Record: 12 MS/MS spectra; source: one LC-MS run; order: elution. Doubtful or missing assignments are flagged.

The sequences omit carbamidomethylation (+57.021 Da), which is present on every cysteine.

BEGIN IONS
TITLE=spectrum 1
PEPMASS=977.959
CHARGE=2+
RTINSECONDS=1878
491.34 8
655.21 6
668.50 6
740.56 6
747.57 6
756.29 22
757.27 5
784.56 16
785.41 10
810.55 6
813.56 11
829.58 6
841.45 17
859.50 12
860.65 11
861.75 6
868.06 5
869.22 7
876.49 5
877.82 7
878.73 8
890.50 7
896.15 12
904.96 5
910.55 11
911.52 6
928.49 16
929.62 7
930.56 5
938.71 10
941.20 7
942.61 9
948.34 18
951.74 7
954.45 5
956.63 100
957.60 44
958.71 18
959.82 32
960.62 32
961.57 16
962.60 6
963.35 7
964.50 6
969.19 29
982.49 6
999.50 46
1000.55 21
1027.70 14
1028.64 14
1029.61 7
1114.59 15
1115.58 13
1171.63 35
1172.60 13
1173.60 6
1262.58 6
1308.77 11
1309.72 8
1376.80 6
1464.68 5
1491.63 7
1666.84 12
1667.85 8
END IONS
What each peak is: {"y(5)": 491.34, "y(9)": 859.50, "y(10)": 956.63, "y(11)": 1027.70, "y(12)": 1114.59, "y(13)": 1171.63, "y(14)": 1308.77, "b(7)": 784.56, "b(8)": 841.45, "b(9)": 928.49, "b(10)": 999.50, "b(15)": 1464.68, "b(17)": 1666.84, "b(19)++": 904.96, "b(9)-H2O": 910.55, "b(10)-NH3": 982.49, "b(13)-H2O": 1262.58, "b(14)-NH3": 1376.80, "y(16)++ or a(7)": 756.29, "y(17)++ or a(8)": 813.56, "precursor-H2O++": 969.19, "b(7) M+1": 785.41, "b(9) M+1": 929.62, "y(10) M+1": 957.60, "b(10) M+1": 1000.55, "y(12) M+1": 1115.58, "y(13) M+1": 1172.60, "y(14) M+1": 1309.72, "b(17) M+1": 1667.85}
Sequences that fit: {"ISEDSN[+0.9840]HGSAPPSLASDAAK": "90%"}
Intensity explained: 62%; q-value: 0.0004; Measured neutral mass: 1953.903 Da; Stretches of unproven order: I1-N6, P12-A15, S16-D17

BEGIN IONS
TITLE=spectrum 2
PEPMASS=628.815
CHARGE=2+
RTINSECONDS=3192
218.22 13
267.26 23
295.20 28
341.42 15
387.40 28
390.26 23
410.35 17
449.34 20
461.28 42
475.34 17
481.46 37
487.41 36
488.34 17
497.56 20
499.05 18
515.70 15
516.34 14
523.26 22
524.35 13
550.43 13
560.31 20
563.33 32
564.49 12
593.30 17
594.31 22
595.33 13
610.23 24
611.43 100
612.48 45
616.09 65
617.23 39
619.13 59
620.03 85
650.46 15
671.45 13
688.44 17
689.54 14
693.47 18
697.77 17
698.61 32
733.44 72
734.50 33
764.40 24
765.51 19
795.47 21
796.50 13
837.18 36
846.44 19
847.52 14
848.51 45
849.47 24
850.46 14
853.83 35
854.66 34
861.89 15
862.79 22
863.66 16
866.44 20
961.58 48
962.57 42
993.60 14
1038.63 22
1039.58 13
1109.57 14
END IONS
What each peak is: {"y(4)": 449.34, "y(5)": 563.33, "y(7)": 733.44, "y(8)": 846.44, "y(9)": 993.60, "y(9)++": 497.56, "b(3)": 410.35, "b(4)": 523.26, "b(6)": 693.47, "b(10)": 1109.57, "precursor-H2O++": 619.13, "y(5) M+1": 564.49, "y(7) M+1": 734.50}
Sequences that fit: {"FDFLVANSQSK with an M+1 precursor": "45%"}
Measured neutral mass: 1255.615 Da (M+1 peak)

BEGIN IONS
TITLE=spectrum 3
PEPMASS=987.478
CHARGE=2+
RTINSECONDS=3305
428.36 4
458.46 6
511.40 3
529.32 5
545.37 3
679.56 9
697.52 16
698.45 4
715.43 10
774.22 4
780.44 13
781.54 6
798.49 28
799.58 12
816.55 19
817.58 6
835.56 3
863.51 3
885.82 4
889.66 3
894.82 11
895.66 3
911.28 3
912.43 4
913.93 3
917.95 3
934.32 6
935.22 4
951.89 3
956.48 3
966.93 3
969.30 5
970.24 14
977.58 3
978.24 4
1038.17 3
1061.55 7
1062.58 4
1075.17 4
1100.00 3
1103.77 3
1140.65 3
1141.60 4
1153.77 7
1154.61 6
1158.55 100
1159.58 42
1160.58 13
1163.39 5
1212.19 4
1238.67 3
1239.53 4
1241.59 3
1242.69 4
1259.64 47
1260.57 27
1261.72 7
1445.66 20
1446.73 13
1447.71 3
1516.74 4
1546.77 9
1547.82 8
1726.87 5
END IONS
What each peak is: {"y(4)": 458.46, "y(5)": 545.37, "y(10)": 1061.55, "y(11)": 1158.55, "y(12)": 1259.64, "y(13)": 1445.66, "y(14)": 1546.77, "y(16)++": 894.82, "b(4)": 428.36, "b(5)": 529.32, "b(6)": 715.43, "b(7)": 816.55, "b(14)": 1516.74, "b(16)": 1726.87, "y(11)-H2O": 1140.65, "y(11)-NH3": 1141.60, "y(12)-H2O": 1241.59, "y(12)-NH3": 1242.69, "b(5)-H2O": 511.40, "b(6)-H2O": 697.52, "b(7)-H2O": 798.49, "b(7)-H2O M+1": 799.58, "b(7) M+1": 817.58, "y(10) M+1": 1062.58, "y(11) M+1": 1159.58, "y(12) M+1": 1260.57, "y(13) M+1": 1446.73, "y(14) M+1": 1547.82}
Sequences that fit: {"SVQLTWTPGDDN[+0.9840]NSPITK": "50%", "SVQLTWTPGDDNN[+0.9840]SPITK": "50%"}
Measured neutral mass: 1972.941 Da

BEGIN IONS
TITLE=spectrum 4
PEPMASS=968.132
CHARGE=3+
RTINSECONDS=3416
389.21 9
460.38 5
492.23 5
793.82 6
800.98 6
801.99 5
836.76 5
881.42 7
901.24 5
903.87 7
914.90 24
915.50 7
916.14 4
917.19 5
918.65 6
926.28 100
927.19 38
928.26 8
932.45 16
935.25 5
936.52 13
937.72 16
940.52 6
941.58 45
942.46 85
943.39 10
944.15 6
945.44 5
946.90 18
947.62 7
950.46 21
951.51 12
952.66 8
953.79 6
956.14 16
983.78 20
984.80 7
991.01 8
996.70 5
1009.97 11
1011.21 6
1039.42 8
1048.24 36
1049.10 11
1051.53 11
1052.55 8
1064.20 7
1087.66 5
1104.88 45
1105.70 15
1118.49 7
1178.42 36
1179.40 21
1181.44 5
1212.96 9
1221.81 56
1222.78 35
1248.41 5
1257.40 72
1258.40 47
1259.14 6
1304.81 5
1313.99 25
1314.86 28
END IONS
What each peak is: {"y(15)++": 926.28, "y(16)++": 983.78, "y(17)++": 1048.24, "y(18)++": 1104.88, "y(19)++": 1178.42, "y(20)++": 1221.81, "y(21)++": 1257.40, "y(22)++": 1313.99, "b(3)": 389.21, "b(4)": 460.38, "b(9)": 1051.53, "y(17)-H2O++": 1039.42, "b(8) or y(8)-H2O": 936.52, "b(9) M+1": 1052.55}
Sequences that fit: {"M[+15.9949]QLASFLEDPQYQDQ[+0.9840]HSLHTEVIR": "25%", "M[+15.9949]QLASFLEDPQYQ[+0.9840]DQHSLHTEVIR": "25%", "M[+15.9949]QLASFLEDPQ[+0.9840]YQDQHSLHTEVIR": "20%", "M[+15.9949]QLASFLEDPQYQDQHSLHTEVIR with an M+1 precursor": "15%"}
Measured neutral mass: 2901.374 Da

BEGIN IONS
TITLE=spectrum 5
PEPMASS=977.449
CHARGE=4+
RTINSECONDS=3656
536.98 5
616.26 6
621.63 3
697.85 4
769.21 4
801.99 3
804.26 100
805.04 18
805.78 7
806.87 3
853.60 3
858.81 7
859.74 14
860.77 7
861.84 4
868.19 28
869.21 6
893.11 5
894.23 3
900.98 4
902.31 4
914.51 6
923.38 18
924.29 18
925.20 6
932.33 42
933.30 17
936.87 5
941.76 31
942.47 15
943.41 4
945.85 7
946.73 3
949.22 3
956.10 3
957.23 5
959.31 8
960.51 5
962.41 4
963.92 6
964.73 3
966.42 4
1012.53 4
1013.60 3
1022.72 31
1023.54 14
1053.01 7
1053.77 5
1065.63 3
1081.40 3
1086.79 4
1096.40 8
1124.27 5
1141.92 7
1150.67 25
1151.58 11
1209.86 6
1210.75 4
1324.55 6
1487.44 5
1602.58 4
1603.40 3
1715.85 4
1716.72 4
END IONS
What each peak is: {"y(8)": 853.60, "y(10)": 1065.63, "y(15)++": 804.26, "y(16)++": 868.19, "y(17)++": 932.33, "y(19)++": 1053.01, "y(20)++": 1096.40, "b(9)": 966.42, "b(10)": 1081.40, "b(12)": 1324.55, "b(13)": 1487.44, "b(14)": 1602.58, "b(18)++": 1022.72, "b(20)++": 1150.67, "y(17)-H2O++": 923.38, "b(14) M+1": 1603.40}
Sequences that fit: {"YDEEGGGEEDQDYDLSQLQ[+0.9840]QPDTVEPDAIKPVGIR": "30%", "YDEEGGGEEDQDYDLSQ[+0.9840]LQQPDTVEPDAIKPVGIR": "30%", "YDEEGGGEEDQDYDLSQLQQ[+0.9840]PDTVEPDAIKPVGIR": "15%", "YDEEGGGEEDQ[+0.9840]DYDLSQLQQPDTVEPDAIKPVGIR": "5%"}
Measured neutral mass: 3905.767 Da

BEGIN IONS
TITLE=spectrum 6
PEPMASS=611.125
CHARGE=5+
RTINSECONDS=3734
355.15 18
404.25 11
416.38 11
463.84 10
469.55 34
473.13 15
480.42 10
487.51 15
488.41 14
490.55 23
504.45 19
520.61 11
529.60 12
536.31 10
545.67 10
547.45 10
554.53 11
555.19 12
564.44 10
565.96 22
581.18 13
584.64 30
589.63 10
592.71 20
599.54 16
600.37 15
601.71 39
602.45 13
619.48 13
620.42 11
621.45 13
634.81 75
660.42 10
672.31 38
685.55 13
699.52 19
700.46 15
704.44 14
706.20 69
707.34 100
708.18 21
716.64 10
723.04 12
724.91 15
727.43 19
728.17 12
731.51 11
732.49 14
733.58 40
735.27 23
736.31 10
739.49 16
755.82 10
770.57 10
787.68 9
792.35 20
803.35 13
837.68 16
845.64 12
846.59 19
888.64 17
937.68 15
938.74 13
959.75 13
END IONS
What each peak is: -
Sequences that fit: unassigned
Measured neutral mass: 3050.589 Da

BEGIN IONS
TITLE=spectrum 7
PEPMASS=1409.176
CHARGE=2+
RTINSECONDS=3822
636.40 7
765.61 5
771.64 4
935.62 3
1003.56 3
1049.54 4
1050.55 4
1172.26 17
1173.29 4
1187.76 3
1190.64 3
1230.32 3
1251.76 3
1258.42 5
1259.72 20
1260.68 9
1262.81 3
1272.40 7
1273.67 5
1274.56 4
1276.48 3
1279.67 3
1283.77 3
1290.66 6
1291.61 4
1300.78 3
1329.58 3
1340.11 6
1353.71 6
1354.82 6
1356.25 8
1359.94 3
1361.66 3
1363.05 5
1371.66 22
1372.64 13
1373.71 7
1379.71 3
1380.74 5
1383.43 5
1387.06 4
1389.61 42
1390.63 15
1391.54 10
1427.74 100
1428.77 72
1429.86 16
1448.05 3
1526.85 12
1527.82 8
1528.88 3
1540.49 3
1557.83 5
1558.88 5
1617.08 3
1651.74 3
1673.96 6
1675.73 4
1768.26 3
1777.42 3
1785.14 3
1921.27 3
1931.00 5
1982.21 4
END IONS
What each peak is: {"y(6)": 636.40, "y(9)": 935.62, "y(10)": 1049.54, "y(12)": 1259.72, "y(14)": 1427.74, "y(15)": 1526.85, "y(16)": 1673.96, "y(18)": 1931.00, "y(22)++": 1172.26, "b(12)": 1290.66, "b(13)": 1389.61, "b(15)": 1557.83, "b(12)-NH3": 1273.67, "b(13)-H2O": 1371.66, "a(13)": 1361.66, "y(10) M+1": 1050.55, "y(12) M+1": 1260.68, "b(12)-NH3 M+1": 1274.56, "b(12) M+1": 1291.61, "b(13) M+1": 1390.63, "y(14) M+1": 1428.77, "y(15) M+1": 1527.82, "b(15) M+1": 1558.88}
Sequences that fit: {"LSDASPAEDEQFVPAPLNVAETSSSVR with an M+1 precursor": "40%", "LSDASPAEDEQ[+0.9840]FVPAPLNVAETSSSVR": "30%"}
Measured neutral mass: 2816.337 Da (M+1 peak)

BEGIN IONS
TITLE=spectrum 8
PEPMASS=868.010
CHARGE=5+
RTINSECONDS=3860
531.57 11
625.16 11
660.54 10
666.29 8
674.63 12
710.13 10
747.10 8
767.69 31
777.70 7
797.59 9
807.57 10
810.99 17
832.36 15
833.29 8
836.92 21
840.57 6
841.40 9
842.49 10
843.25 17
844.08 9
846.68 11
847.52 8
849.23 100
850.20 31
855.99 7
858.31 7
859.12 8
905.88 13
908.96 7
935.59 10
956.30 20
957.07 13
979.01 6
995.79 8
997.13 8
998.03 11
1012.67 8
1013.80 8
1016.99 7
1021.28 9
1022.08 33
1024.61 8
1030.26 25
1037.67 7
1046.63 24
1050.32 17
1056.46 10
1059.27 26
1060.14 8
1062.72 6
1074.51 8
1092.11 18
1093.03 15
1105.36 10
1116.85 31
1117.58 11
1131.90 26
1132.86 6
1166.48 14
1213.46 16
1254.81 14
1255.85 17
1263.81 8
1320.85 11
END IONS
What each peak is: {"y(11)++": 666.29, "y(12)++": 710.13, "y(13)++": 767.69, "y(14)++": 849.23, "y(17)++": 1037.67, "y(26)+++": 997.13, "y(28)+++": 1092.11, "b(11)": 1062.72, "b(21)++": 1050.32, "b(22)++": 1131.90, "b(23)++": 1213.46, "b(24)++": 1263.81, "b(31)+++": 1116.85, "y(7)-H2O": 842.49, "b(20)-H2O++": 1012.67, "b(24)-H2O++": 1254.81, "b(13)++ or y(5)": 674.63}
Sequences that fit: {"GPVGDSHLGEIWVNSPHTASGYYTIYDSETLQADHFNTR with an M+1 precursor": "40%", "DVEMGNSVIEENEMKKPYQLIAQDNEPEKPVADSETKM": "35%", "GPVGDSHLGEIWVN[+0.9840]SPHTASGYYTIYDSETLQADHFNTR": "5%"}
Measured neutral mass: 4335.014 Da (M+1 peak)

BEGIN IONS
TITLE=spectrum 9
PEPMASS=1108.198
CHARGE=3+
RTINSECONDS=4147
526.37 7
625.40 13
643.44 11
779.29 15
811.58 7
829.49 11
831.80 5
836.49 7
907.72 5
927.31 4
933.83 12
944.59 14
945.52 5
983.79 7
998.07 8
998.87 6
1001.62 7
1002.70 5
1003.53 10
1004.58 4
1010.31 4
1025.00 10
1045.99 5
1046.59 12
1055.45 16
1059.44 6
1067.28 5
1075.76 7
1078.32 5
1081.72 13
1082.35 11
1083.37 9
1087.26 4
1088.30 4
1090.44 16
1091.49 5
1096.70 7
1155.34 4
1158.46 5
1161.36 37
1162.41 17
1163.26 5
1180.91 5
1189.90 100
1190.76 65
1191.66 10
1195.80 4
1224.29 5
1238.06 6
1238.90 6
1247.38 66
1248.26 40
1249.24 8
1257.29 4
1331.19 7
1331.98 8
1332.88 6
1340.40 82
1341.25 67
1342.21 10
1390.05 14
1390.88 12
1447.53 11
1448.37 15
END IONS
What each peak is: {"y(13)++": 779.29, "y(16)++": 933.83, "y(17)++": 998.07, "y(18)++": 1055.45, "y(20)++": 1161.36, "y(21)++": 1189.90, "y(22)++": 1247.38, "y(23)++": 1340.40, "y(24)++": 1390.05, "y(25)++": 1447.53, "y(26)+++": 1003.53, "b(6)": 643.44, "b(7)": 829.49, "b(8)": 944.59, "b(9)": 1001.62, "b(24)++": 1331.19, "b(5)-H2O": 526.37, "b(6)-H2O": 625.40, "b(7)-H2O": 811.58, "y(27)+++ or y(18)-H2O++": 1046.59, "b(8) M+1": 945.52, "b(9) M+1": 1002.70}
Sequences that fit: {"SVELDVWDGPDN[+0.9840]EPVIYTGHTM[+15.9949]TSQIVFR": "55%", "SVELDVWDGPDNEPVIYTGHTM[+15.9949]TSQ[+0.9840]IVFR": "20%", "SVELDVWDGPDNEPVIYTGHTM[+15.9949]TSQIVFR with an M+1 precursor": "10%"}
Measured neutral mass: 3321.572 Da

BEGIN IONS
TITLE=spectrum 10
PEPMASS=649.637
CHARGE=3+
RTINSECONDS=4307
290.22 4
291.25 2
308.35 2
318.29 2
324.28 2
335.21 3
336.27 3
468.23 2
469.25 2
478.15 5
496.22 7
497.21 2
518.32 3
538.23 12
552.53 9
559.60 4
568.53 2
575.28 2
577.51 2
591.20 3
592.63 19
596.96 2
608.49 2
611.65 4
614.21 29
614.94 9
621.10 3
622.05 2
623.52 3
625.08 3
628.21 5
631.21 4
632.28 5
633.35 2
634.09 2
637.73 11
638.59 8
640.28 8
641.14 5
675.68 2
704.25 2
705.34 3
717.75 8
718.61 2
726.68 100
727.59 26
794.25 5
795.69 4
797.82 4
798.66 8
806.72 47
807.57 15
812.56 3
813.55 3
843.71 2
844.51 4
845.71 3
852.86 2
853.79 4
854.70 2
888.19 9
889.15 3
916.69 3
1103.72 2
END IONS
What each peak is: {"y(8)": 1103.72, "y(8)++": 552.53, "y(9)++": 621.10, "y(11)++": 726.68, "y(12)++": 806.72, "y(12)+++": 538.23, "y(13)++": 888.19, "y(13)+++": 592.63, "y(14)++": 916.69, "b(3)": 336.27, "b(4)": 496.22, "b(7)": 844.51, "b(4)-H2O": 478.15, "b(5)-H2O": 575.28, "b(4) M+1": 497.21, "b(7) M+1": 845.71}
Sequences that fit: {"N[+0.9840]GYCPNHPVIQWFWK": "75%", "NGYCPN[+0.9840]HPVIQWFWK": "20%"}
Measured neutral mass: 1945.889 Da

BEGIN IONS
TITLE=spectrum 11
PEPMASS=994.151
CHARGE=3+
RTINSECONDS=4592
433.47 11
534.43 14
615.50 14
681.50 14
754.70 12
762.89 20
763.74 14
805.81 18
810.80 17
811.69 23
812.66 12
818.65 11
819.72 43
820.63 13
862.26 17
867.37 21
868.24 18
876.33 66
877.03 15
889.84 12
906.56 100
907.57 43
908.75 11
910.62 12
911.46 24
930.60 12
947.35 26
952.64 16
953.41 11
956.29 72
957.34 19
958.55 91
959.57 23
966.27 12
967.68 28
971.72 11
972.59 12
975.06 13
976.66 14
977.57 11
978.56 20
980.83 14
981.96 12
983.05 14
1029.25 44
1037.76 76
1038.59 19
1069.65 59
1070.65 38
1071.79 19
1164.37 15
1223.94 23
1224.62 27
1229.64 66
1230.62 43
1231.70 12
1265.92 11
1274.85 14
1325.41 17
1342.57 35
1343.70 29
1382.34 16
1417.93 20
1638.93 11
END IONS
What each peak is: {"y(5)": 534.43, "y(6)": 681.50, "y(8)": 906.56, "y(9)": 1069.65, "y(10)": 1229.64, "y(10)++": 615.50, "y(11)": 1342.57, "b(7)": 818.65, "b(11)": 1224.62, "b(14)": 1638.93, "b(14)++": 819.72, "b(15)++": 876.33, "b(16)++": 956.29, "b(17)++": 1037.76, "b(21)++": 1274.85, "b(22)++": 1325.41, "b(23)++": 1382.34, "b(24)++": 1417.93, "b(17)-H2O++": 1029.25, "y(8) M+1": 907.57, "y(9) M+1": 1070.65, "y(10) M+1": 1230.62, "y(11) M+1": 1343.70}
Sequences that fit: {"HEPLVLEGGYEN[+0.9840]WLLCYPQFTTNAK": "75%", "HEPLVLEGGYENWLLCYPQFTTNAK with an M+1 precursor": "10%", "HEPLVLEGGYENWLLCYPQ[+0.9840]FTTNAK": "5%"}
Measured neutral mass: 2979.431 Da

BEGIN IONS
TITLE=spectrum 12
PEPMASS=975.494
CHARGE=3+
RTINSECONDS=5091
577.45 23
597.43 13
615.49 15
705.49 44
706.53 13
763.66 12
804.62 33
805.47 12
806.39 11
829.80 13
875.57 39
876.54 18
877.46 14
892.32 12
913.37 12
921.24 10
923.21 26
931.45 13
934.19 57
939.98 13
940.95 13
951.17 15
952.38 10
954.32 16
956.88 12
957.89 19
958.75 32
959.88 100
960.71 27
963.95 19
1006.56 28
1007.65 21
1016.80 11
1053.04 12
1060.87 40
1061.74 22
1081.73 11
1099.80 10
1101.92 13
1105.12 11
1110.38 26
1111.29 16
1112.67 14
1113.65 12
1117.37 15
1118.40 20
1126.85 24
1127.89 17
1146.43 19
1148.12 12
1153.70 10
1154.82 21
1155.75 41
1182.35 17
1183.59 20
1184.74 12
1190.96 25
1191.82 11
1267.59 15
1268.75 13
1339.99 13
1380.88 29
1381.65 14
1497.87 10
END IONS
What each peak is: {"y(5)": 577.45, "y(6)": 705.49, "y(7)": 804.62, "y(8)": 875.57, "y(9)": 1006.56, "y(10)": 1153.70, "y(11)": 1267.59, "y(16)++": 923.21, "y(21)++": 1155.75, "b(6)": 615.49, "b(16)++": 829.80, "b(18)++": 959.88, "b(20)++": 1060.87, "b(18)-H2O++": 951.17, "b(19)-H2O++": 1016.80, "y(6) M+1": 706.53, "y(7) M+1": 805.47, "y(8) M+1": 876.54, "y(9) M+1": 1007.65, "y(11) M+1": 1268.75}
Sequences that fit: {"LMTVVAGPDPVN[+0.9840]TTFLNFMAVQDDTVK": "50%", "LMTVVAGPDPVNTTFLN[+0.9840]FMAVQDDTVK": "20%", "LMTVVAGPDPVNTTFLNFMAVQDDTVK with an M+1 precursor": "10%"}
Measured neutral mass: 2923.460 Da

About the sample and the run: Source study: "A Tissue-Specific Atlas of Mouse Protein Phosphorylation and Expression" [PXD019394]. This sample is of Mus musculus origin. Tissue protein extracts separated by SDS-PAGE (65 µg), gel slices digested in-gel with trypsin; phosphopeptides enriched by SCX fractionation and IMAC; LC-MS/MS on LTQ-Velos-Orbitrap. enzyme=trypsin. Fragmentation type: CID. Fragment m/z values are accurate only to about 0.5.